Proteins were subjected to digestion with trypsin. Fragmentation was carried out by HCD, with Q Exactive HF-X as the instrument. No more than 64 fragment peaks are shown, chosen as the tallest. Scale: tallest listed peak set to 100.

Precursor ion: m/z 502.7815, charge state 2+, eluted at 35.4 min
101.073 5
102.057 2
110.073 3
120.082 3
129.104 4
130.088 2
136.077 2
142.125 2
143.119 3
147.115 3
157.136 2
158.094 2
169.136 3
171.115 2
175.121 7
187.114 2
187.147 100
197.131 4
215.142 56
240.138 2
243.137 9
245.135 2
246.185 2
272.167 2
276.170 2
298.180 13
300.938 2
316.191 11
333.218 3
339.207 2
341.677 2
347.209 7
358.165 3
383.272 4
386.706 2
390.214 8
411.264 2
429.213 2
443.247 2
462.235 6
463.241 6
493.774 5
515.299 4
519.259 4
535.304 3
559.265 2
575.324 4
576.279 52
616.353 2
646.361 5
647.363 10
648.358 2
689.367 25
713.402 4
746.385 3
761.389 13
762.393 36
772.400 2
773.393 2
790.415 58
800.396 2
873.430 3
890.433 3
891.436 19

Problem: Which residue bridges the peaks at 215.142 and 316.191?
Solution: Observed difference: 101.049. Matching residue: threonine (T). Residue mass: 101.048.

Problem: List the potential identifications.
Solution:
1. TLTLGETNR (0.99)

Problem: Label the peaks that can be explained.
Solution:
ion	m/z
immonium E	102.057
int. LG-CO	143.119
y1-NH3	158.094
int. LG	171.115
y1	175.121
a2	187.147
b2-H2O	197.131
b2	215.142
b3-H2O	298.180
b3	316.191
y7-H2O++	386.706
y3	390.214
b4-H2O	411.264
y8-H2O++	443.247
precursor-H2O++	493.774
y4	519.259
y5	576.279
y6	689.367
y7-H2O	772.400
y7-NH3	773.393
y7	790.415
Another precursor seems to contribute: HINIGM[Oxidation]GGPTSGVPR, 3+, precursor 503.60. Ions: y5 515.299, b5 535.304, y6 616.353, y7 713.402